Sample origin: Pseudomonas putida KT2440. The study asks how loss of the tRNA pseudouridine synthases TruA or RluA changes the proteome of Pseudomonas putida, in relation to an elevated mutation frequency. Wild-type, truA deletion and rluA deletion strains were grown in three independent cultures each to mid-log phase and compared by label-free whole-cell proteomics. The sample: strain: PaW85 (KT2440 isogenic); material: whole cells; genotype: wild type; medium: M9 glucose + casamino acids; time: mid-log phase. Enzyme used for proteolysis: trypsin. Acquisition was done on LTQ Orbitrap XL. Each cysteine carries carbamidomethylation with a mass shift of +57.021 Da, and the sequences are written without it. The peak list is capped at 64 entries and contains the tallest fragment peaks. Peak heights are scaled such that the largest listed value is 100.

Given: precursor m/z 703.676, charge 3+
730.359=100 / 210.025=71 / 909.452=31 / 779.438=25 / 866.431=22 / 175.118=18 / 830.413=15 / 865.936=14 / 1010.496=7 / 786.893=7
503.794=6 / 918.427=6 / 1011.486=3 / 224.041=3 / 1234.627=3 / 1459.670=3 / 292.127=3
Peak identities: y1 175.118, y8 918.427, y13(2+) 730.359, y15(2+) 830.413, y16(2+) 865.936, y17(2+) 909.452, b3 292.127, y19-18(2+) 1010.496, y16(2+) iso1 866.431
Sequence: AGYSASLPQSTKDDQSAVQR, probability 90%
Chemical formula: C87H141N27O34
Calculated monoisotopic mass: 2108.0134 Da
Explained intensity: 64%
Protein: P-type Cu(+) transporter (cadA-II, Q88QA8)
Residues: 131-150
Organism: Pseudomonas putida
Measured neutral mass: 2108.006 Da